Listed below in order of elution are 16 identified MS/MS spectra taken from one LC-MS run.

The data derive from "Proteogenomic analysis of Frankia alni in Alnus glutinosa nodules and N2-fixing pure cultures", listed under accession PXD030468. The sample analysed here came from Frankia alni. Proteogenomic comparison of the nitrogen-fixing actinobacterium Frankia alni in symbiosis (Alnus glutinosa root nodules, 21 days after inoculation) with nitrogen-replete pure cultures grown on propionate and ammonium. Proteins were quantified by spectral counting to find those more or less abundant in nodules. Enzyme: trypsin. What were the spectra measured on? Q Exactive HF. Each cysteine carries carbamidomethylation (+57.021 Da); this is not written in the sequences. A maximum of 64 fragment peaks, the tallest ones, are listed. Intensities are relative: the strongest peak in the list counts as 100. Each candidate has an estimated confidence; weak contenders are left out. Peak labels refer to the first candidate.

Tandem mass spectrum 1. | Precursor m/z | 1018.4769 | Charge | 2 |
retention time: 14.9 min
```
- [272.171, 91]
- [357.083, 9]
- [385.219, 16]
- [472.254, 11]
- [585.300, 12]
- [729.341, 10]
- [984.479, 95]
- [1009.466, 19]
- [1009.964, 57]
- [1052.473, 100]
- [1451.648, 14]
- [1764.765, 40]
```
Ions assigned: 272.17 is y_2, 385.22 is b_3, 472.25 is y_4, 585.30 is b_5, 729.34 is y_6, 984.48 is b_10, 1009.47 is parent-H2O++, 1009.96 is parent-NH3++, 1052.47 is y_9, 1451.65 is y_14, 1764.77 is b_17
Likeliest peptide: LRDAEGAGVDGHEQEAEPR
How sure: 90%
Backbone bonds with an ion: 6 of 18

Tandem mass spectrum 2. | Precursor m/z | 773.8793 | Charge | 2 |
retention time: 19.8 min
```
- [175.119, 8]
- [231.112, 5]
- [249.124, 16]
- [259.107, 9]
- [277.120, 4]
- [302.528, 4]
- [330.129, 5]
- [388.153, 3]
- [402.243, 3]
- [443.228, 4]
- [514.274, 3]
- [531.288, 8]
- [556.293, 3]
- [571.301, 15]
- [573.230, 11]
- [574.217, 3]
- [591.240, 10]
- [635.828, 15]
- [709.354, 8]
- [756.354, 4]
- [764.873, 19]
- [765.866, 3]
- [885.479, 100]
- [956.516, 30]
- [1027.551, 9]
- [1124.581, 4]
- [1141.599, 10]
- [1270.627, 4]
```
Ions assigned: 175.12 is y_1, 249.12 is a_2, 259.11 is b_2-H2O, 277.12 is b_2, 388.15 is b_3-H2O, 402.24 is y_3, 514.27 is y_9++, 531.29 is y_4, 571.30 is y_10++, 573.23 is b_5-H2O, 574.22 is b_5-NH3, 591.24 is b_5, 635.83 is y_11++, 709.35 is y_12++, 764.87 is parent-H2O++, 885.48 is y_7, 956.52 is y_8, 1027.55 is y_9, 1124.58 is y_10-NH3, 1141.60 is y_10, 1270.63 is y_11
Likeliest peptide: EFENAAPKEEVQR
How sure: 99%
Backbone bonds with an ion: 9 of 12

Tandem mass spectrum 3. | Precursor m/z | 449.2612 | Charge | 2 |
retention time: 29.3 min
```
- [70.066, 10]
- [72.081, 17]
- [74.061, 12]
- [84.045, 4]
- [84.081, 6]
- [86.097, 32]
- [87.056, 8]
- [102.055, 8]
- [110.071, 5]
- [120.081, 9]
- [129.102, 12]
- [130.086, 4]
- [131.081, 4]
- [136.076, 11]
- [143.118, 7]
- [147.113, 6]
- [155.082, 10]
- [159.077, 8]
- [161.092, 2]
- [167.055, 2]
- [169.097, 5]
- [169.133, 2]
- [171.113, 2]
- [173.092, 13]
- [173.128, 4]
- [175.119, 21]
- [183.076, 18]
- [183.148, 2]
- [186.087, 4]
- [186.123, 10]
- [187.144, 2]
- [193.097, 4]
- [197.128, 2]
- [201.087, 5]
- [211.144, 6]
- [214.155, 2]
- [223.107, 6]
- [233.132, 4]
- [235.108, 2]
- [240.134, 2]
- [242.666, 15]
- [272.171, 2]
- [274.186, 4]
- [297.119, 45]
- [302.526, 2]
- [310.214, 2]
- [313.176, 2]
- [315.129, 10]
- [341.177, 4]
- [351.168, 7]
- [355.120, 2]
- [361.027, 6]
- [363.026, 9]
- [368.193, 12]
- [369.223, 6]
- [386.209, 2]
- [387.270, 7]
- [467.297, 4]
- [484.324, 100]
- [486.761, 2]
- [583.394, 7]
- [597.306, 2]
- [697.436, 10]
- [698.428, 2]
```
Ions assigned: 70.07 is immonium P, 72.08 is immonium V, 84.05 is immonium E-H2O, 86.10 is immonium L/I, 87.06 is immonium N, 102.06 is a_1, 169.13 is internal-VP-CO, 173.09 is a_2, 175.12 is y_1, 183.08 is b_2-H2O, 183.15 is internal-PL-CO, 186.09 is internal-AN, 197.13 is internal-VP, 201.09 is b_2, 211.14 is internal-PL, 242.67 is y_4++, 274.19 is y_2, 297.12 is b_3-H2O, 310.21 is internal-VPL, 315.13 is b_3, 387.27 is y_3, 467.30 is y_4-NH3, 484.32 is y_4, 583.39 is y_5, 697.44 is y_6
Likeliest peptide: EANVPLVR
How sure: 99%
Backbone bonds with an ion: 6 of 7

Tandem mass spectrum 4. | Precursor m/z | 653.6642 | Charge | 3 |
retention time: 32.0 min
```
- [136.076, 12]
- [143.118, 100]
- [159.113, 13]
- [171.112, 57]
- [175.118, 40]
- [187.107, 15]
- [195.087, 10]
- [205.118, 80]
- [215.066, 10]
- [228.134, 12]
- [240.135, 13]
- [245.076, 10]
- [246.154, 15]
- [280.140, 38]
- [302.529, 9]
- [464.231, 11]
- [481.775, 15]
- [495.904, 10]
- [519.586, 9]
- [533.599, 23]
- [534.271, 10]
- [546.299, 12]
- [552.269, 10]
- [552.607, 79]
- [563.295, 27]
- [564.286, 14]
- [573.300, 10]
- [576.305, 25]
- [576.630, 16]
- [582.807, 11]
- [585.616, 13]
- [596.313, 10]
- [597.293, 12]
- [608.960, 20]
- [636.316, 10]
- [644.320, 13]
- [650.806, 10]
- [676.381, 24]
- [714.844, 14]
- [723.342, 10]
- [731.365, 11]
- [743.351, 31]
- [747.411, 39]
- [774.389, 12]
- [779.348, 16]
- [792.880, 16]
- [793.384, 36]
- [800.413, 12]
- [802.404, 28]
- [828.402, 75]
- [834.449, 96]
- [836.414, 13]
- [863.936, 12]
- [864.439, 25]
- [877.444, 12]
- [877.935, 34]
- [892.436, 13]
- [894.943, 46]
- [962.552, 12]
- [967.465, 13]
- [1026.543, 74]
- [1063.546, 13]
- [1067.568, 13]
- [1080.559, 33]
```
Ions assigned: 143.12 is a_2, 171.11 is b_2, 187.11 is y_2-H2O, 205.12 is y_2, 228.13 is b_3, 731.37 is b_15++, 779.35 is b_8, 793.38 is y_16-H2O++, 802.40 is y_16++, 828.40 is b_17++, 864.44 is a_9, 877.94 is b_18++, 892.44 is b_9, 894.94 is y_18++, 1067.57 is y_11
Likeliest peptide: AVGQGHNDLGGLARDHGVSV
How sure: 90%
Backbone bonds with an ion: 8 of 19

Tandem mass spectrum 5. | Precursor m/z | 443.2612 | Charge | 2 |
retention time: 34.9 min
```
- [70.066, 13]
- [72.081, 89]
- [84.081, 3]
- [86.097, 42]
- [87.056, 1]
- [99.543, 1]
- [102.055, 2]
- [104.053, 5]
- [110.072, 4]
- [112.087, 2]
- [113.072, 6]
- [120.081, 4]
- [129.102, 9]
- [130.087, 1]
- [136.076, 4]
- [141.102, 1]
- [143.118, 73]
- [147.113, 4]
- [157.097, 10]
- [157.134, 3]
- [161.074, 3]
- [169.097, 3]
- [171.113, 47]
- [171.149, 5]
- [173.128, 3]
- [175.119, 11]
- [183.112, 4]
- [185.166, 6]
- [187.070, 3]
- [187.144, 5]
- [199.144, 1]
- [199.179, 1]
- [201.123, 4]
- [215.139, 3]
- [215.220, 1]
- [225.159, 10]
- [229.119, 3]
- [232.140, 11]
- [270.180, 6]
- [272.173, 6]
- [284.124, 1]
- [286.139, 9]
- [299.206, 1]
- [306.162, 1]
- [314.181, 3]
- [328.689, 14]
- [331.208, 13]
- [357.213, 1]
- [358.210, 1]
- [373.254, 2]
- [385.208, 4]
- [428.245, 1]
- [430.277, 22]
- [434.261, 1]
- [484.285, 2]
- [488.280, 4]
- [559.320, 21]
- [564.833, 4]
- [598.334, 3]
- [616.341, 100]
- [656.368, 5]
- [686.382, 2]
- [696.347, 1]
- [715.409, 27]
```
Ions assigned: 72.08 is immonium V, 86.10 is immonium L/I, 102.06 is immonium E, 112.09 is immonium R-NH3, 129.10 is internal-VG-CO, 143.12 is a_2, 157.10 is internal-VG, 171.11 is b_2, 171.15 is internal-VV-CO, 175.12 is y_1, 187.07 is internal-GE, 199.14 is internal-VV, 201.12 is internal-EV-CO, 229.12 is internal-EV, 232.14 is y_2, 270.18 is b_3, 286.14 is internal-VGE, 314.18 is y_3-NH3, 331.21 is y_3, 358.21 is y_7++, 385.21 is internal-VGEV, 430.28 is y_4, 559.32 is y_5, 598.33 is y_6-H2O, 616.34 is y_6, 715.41 is y_7
Likeliest peptide: GLVGEVVGR
How sure: 99%
Backbone bonds with an ion: 7 of 8

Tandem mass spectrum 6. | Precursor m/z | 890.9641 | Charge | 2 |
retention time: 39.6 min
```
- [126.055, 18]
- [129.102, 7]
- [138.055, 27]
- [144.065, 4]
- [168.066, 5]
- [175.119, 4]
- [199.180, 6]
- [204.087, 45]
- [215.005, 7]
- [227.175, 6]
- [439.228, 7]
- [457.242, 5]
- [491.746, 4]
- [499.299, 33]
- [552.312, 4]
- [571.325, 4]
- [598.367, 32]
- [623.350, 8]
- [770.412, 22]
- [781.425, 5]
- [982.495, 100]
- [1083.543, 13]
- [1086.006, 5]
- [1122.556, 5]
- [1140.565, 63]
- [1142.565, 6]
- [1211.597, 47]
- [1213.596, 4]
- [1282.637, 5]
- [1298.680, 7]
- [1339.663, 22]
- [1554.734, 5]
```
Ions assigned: 175.12 is y_1, 199.18 is a_2, 227.18 is b_2, 491.75 is y_10++, 499.30 is y_5, 552.31 is b_7-H2O, 598.37 is y_6, 623.35 is b_8-H2O, 770.41 is y_8, 781.43 is b_10-H2O, 982.50 is y_10, 1083.54 is y_11, 1122.56 is y_12-H2O, 1140.57 is y_12, 1211.60 is y_13, 1282.64 is b_15, 1339.66 is y_15
Likeliest peptide: LLGSAGAAGTPDGDVPAGVR
How sure: 99%
Backbone bonds with an ion: 10 of 19

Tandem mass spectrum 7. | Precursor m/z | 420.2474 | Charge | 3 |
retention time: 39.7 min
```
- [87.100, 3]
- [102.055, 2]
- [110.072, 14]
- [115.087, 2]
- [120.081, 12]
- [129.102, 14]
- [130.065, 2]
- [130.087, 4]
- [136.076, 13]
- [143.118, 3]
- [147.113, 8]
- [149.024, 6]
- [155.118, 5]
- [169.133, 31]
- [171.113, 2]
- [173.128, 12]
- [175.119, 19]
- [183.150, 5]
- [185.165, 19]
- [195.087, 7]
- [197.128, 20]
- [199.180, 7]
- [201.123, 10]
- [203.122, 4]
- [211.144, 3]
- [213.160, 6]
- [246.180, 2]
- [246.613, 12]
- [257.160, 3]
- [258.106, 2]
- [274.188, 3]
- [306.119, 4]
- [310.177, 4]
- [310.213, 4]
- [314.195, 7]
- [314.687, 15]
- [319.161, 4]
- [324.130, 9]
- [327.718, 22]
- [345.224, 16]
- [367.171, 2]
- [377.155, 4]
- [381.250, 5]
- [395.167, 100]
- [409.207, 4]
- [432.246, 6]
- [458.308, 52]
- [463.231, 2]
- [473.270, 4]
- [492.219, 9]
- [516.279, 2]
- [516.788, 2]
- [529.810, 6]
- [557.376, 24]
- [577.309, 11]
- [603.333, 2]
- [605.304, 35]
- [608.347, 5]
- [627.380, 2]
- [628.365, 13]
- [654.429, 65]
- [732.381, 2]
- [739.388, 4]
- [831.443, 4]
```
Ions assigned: 102.06 is immonium E, 110.07 is immonium H, 143.12 is internal-AV-CO, 169.13 is internal-PV-CO, 171.11 is internal-AV, 175.12 is y_1, 183.15 is internal-PL-CO, 185.17 is internal-VL-CO, 195.09 is b_2, 197.13 is internal-PV, 211.14 is internal-PL, 213.16 is internal-VL, 246.61 is b_5++, 257.16 is y_2-NH3, 258.11 is internal-GEA, 274.19 is y_2, 306.12 is b_3-H2O, 310.21 is internal-LPV, 324.13 is b_3, 327.72 is y_6++, 345.22 is y_3, 367.17 is a_4, 377.16 is b_4-H2O, 381.25 is internal-PVLA, 395.17 is b_4, 458.31 is y_4, 492.22 is b_5, 557.38 is y_5, 577.31 is a_6, 605.30 is b_6, 654.43 is y_6
Likeliest peptide: HGEAPLPVLAVR
How sure: 99%
Backbone bonds with an ion: 10 of 11

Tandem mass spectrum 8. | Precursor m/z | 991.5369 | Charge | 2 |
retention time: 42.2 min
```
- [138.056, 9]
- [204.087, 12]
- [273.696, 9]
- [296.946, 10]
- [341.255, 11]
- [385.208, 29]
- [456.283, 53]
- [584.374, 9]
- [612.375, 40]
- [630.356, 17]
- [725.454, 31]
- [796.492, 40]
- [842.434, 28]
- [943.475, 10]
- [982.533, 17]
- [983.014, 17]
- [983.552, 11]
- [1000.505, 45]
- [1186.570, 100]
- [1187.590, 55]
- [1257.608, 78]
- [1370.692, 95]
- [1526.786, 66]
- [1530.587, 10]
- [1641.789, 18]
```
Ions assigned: 341.26 is b_3, 385.21 is internal-VIDG, 456.28 is b_4, 584.37 is a_6, 612.38 is b_6, 630.36 is y_6, 725.45 is b_7, 796.49 is b_8, 842.43 is y_8, 943.48 is y_9, 982.53 is parent-H2O++, 983.01 is parent-NH3++, 1000.51 is y_10, 1186.57 is y_12, 1257.61 is y_13, 1370.69 is y_14, 1526.79 is y_16
Likeliest peptide: KVIDGVLAGEGTPDEVVAGR
How sure: 90%
Backbone bonds with an ion: 9 of 19

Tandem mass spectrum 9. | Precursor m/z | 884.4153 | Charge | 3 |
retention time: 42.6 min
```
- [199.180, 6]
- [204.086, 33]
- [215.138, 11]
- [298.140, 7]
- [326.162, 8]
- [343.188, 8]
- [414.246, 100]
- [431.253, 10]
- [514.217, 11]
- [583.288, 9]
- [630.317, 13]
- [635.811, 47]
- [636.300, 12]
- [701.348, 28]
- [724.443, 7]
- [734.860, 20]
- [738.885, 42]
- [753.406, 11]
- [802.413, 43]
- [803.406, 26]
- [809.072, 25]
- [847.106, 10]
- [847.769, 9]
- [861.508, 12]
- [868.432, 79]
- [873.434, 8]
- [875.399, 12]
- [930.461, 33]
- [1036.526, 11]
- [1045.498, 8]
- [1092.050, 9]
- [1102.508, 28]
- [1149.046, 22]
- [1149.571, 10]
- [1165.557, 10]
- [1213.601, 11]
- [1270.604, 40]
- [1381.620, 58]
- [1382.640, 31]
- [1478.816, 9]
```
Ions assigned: 298.14 is internal-PAE, 326.16 is b_2-NH3, 343.19 is b_2, 414.25 is y_4, 514.22 is internal-PAETD, 583.29 is b_10++, 630.32 is y_6, 635.81 is y_14++, 701.35 is y_7, 753.41 is b_6, 802.41 is y_8, 868.43 is b_7, 873.43 is y_9, 930.46 is y_10, 1036.53 is b_9, 1045.50 is y_11, 1102.51 is y_12, 1165.56 is b_10, 1270.60 is y_14, 1381.62 is b_12
Likeliest peptide: WRPELADPAETDPAGDGATATDPAAR
How sure: 99%
Backbone bonds with an ion: 14 of 25

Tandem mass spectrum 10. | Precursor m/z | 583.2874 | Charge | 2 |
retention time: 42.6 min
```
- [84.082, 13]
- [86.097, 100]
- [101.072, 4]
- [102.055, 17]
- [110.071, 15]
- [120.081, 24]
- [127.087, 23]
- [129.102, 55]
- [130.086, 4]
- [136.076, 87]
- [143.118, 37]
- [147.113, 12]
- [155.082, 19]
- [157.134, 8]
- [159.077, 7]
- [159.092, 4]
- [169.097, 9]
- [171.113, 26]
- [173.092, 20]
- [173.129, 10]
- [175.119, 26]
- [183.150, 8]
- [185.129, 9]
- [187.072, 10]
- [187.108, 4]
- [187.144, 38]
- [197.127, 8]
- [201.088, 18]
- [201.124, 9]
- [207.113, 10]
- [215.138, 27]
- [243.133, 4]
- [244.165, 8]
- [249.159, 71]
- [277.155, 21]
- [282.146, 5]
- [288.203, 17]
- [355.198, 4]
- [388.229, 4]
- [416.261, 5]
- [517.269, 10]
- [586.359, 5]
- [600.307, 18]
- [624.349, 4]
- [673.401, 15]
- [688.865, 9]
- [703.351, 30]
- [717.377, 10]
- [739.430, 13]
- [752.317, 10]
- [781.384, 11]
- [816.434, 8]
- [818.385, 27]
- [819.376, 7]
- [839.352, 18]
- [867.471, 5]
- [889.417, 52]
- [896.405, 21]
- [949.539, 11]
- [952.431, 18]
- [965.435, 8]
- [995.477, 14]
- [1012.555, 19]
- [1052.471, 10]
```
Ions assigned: 86.10 is immonium L/I, 102.06 is immonium E, 136.08 is immonium Y, 159.09 is immonium W, 175.12 is y_1, 249.16 is a_2, 277.16 is b_2, 388.23 is y_3, 517.27 is y_4, 703.35 is y_5, 818.39 is y_6, 889.42 is y_7, 1052.47 is y_8
Likeliest peptide: LYADWENVR
How sure: 99%
Backbone bonds with an ion: 7 of 8

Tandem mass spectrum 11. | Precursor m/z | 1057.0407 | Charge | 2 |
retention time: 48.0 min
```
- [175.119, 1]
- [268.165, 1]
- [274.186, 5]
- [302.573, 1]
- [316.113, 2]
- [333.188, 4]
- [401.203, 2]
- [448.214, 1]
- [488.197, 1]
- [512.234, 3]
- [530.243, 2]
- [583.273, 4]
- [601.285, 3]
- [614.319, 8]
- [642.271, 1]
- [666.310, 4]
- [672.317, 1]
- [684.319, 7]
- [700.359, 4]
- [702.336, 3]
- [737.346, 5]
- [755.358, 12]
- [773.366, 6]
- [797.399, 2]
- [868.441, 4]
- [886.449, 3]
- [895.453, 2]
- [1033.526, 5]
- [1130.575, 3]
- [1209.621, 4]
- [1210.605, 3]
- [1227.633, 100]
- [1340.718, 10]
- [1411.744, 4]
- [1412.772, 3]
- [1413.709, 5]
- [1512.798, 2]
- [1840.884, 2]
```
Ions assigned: 175.12 is y_1, 268.17 is b_3-H2O, 316.11 is internal-DEA, 333.19 is y_3, 401.20 is b_4, 448.21 is y_4, 512.23 is b_5-H2O, 530.24 is b_5, 583.27 is b_6-H2O, 601.29 is b_6, 614.32 is y_13++, 684.32 is b_7-H2O, 702.34 is b_7, 755.36 is b_8-H2O, 773.37 is b_8, 868.44 is b_9-H2O, 886.45 is b_9, 1033.53 is y_11, 1130.58 is y_12, 1209.62 is y_13-H2O, 1210.61 is y_13-NH3, 1227.63 is y_13, 1340.72 is y_14, 1411.74 is y_15, 1512.80 is y_16
Likeliest peptide: ATLDEATAIPPGAAVTSVDASR
How sure: 99%
Backbone bonds with an ion: 11 of 21

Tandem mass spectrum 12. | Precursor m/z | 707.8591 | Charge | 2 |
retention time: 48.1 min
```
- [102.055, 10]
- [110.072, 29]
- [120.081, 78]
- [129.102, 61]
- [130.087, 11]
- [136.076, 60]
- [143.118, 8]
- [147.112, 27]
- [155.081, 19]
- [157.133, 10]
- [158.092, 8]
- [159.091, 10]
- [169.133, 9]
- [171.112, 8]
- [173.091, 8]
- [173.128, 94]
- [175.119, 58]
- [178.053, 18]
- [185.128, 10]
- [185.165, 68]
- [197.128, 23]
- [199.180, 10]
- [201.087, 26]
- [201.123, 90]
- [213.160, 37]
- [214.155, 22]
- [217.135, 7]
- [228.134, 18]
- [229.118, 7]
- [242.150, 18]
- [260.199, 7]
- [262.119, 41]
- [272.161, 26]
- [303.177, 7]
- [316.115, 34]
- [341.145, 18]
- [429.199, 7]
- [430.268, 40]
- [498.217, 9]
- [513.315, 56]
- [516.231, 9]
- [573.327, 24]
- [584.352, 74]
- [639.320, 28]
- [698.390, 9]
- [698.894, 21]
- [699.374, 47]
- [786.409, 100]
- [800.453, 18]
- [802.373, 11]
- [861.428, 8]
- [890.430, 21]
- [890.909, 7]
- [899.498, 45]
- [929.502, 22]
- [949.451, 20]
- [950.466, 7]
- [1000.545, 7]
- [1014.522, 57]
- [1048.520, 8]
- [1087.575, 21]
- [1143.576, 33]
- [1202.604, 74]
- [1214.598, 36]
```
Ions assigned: 102.06 is immonium E, 143.12 is internal-LG-CO, 157.13 is internal-LA-CO, 158.09 is y_1-NH3, 171.11 is internal-LG, 173.09 is internal-AE-CO, 173.13 is a_2, 175.12 is y_1, 185.13 is internal-LA, 201.09 is internal-AE, 201.12 is b_2, 229.12 is internal-DL, 242.15 is internal-LGA, 272.16 is b_3, 303.18 is y_3, 316.12 is internal-AED, 429.20 is internal-LAED, 498.22 is b_5-H2O, 513.32 is y_5, 516.23 is b_5, 584.35 is y_6, 699.37 is y_7, 786.41 is y_8, 899.50 is y_9, 1014.52 is y_10, 1143.58 is y_11, 1214.60 is y_12
Likeliest peptide: SLAEDLSDAPLGAR
How sure: 99%
Backbone bonds with an ion: 10 of 13

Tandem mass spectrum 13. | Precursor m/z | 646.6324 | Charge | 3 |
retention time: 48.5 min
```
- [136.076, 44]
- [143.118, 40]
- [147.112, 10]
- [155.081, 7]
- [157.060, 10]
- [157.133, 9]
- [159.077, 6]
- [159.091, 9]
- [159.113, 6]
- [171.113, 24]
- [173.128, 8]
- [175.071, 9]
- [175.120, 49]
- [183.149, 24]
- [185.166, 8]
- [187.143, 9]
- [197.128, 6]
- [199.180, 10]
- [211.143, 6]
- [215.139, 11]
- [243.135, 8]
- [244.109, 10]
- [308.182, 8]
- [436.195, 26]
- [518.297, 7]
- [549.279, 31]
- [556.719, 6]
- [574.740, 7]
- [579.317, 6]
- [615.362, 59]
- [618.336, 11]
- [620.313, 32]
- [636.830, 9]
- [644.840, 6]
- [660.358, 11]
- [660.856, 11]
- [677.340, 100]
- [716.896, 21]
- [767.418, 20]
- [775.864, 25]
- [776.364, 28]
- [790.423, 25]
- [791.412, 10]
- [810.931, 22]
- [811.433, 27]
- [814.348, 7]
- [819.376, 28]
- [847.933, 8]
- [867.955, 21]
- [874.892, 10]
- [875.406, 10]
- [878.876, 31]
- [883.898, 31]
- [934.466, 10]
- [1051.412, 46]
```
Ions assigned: 136.08 is immonium Y, 175.12 is y_1, 436.20 is y_3, 549.28 is y_4, 574.74 is b_11++, 620.31 is y_5, 677.34 is y_6, 790.42 is y_7, 1051.41 is b_10
Likeliest peptide: SGDTFHADYGPLGAITCR
How sure: 90%
Backbone bonds with an ion: 7 of 17

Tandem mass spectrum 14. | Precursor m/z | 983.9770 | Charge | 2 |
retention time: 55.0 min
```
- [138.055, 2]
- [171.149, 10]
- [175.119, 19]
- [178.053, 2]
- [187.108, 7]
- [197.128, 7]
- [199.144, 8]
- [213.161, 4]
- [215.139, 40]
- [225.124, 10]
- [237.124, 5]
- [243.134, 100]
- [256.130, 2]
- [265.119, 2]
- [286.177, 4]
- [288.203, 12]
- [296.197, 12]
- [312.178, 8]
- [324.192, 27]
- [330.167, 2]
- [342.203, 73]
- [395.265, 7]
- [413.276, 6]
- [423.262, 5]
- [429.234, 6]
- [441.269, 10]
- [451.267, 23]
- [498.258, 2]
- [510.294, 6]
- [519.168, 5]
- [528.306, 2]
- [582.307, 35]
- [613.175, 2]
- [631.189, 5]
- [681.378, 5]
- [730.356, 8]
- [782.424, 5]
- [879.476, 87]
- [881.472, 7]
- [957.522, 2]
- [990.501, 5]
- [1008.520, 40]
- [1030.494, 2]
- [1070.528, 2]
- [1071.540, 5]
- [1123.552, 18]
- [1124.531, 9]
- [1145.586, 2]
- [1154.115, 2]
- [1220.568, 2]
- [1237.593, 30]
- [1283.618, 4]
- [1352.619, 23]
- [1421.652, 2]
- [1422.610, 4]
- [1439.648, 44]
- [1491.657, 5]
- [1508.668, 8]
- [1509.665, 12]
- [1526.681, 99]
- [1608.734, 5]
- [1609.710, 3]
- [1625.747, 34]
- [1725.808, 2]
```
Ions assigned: 171.15 is internal-VV-CO, 175.12 is y_1, 187.11 is internal-VS, 199.14 is internal-VV, 213.16 is internal-LV, 215.14 is a_2, 225.12 is b_2-H2O, 243.13 is b_2, 286.18 is internal-VVS, 288.20 is y_2, 324.19 is b_3-H2O, 342.20 is b_3, 413.28 is a_4, 423.26 is b_4-H2O, 441.27 is b_4, 451.27 is y_3, 510.29 is b_5-H2O, 528.31 is b_5, 582.31 is y_4, 681.38 is y_5, 730.36 is b_7, 782.42 is y_6, 879.48 is y_7, 990.50 is y_8-H2O, 1008.52 is y_8, 1123.55 is y_9, 1220.57 is y_10-NH3, 1237.59 is y_10, 1352.62 is y_11, 1422.61 is y_12-NH3, 1439.65 is y_12, 1508.67 is y_13-H2O, 1509.67 is y_13-NH3, 1526.68 is y_13, 1608.73 is y_14-NH3, 1625.75 is y_14
Likeliest peptide: ELVVSSDNDEPTVMYLR
How sure: 99%
Backbone bonds with an ion: 15 of 16

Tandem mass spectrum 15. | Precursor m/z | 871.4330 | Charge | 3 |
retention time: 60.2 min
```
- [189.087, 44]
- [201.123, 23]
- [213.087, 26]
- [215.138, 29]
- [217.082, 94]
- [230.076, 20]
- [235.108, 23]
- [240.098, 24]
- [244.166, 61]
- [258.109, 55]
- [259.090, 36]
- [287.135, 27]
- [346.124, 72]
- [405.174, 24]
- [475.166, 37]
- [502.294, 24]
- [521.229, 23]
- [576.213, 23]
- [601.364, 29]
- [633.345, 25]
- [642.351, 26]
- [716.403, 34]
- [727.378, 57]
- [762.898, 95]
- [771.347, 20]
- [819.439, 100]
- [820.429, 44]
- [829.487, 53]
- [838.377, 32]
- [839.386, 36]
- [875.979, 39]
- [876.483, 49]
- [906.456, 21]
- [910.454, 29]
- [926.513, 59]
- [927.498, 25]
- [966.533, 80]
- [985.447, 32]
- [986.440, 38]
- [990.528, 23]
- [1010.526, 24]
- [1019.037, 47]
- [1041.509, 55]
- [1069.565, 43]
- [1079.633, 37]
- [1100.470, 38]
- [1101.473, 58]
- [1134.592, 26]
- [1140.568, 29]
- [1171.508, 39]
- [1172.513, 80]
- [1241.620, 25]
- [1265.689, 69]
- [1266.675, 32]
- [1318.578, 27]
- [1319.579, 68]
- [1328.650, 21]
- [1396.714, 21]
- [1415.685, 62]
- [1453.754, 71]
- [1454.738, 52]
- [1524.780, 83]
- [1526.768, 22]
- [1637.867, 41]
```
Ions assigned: 189.09 is a_2, 215.14 is internal-TI, 217.08 is b_2, 287.14 is internal-TGQ, 346.12 is b_3, 475.17 is b_4, 502.29 is y_4, 576.21 is b_5, 601.36 is y_5, 633.35 is y_11++, 716.40 is y_6, 727.38 is y_13++, 762.90 is y_14++, 819.44 is y_15++, 829.49 is y_7, 875.98 is y_16++, 876.48 is y_16++ isotope, 926.51 is y_17++, 966.53 is y_8, 990.53 is y_18++, 1010.53 is y_19-NH3++, 1019.04 is y_19++, 1069.57 is y_20++, 1079.63 is y_9, 1265.69 is y_11, 1396.71 is y_12, 1453.75 is y_13, 1524.78 is y_14, 1637.87 is y_15
Likeliest peptide: TDEETGQTIIAGMGELHLDVLVDR
How sure: 99%
Backbone bonds with an ion: 18 of 23

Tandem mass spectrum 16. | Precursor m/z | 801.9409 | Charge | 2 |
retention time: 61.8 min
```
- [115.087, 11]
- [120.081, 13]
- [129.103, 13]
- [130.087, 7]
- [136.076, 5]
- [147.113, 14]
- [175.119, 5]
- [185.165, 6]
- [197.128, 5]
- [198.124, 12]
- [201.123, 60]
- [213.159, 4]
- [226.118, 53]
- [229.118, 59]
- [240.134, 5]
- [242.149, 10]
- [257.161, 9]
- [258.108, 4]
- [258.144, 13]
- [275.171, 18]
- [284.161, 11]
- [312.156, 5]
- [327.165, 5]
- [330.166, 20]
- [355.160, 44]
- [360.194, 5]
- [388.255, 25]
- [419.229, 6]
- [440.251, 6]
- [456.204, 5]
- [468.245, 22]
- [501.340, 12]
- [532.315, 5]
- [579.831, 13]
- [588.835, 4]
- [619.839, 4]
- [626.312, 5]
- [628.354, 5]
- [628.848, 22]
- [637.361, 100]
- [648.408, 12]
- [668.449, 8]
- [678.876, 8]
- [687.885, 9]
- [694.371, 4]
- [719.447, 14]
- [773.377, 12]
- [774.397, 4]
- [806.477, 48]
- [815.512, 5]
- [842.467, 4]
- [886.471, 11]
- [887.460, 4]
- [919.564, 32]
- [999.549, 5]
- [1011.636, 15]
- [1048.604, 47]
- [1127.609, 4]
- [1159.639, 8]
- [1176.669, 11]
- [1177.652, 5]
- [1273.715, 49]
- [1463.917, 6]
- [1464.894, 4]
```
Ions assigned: 120.08 is immonium F, 129.10 is y_1-H2O, 130.09 is y_1-NH3, 147.11 is y_1, 198.12 is internal-PQ-CO, 201.12 is a_2, 226.12 is internal-PQ, 229.12 is b_2, 242.15 is internal-LQ, 257.16 is y_2-H2O, 258.11 is internal-QE, 258.14 is y_2-NH3, 275.17 is y_2, 312.16 is b_3-H2O, 327.17 is internal-TPQ, 330.17 is b_3, 355.16 is internal-PQE, 388.26 is y_3, 419.23 is internal-ISAF, 440.25 is internal-LTPQ, 468.25 is internal-PQEI, 501.34 is y_4, 579.83 is y_10-H2O++, 588.84 is y_10++, 626.31 is internal-PQEISA, 628.35 is y_11-H2O++, 628.85 is y_11-NH3++, 637.36 is y_11++, 648.41 is y_5, 678.88 is y_12-H2O++, 687.89 is y_12++, 719.45 is y_6, 806.48 is y_7, 919.56 is y_8, 1048.60 is y_9, 1159.64 is y_10-NH3, 1176.67 is y_10, 1273.72 is y_11
Likeliest peptide: DLTPQEISAFILQK
How sure: 99%
Backbone bonds with an ion: 12 of 13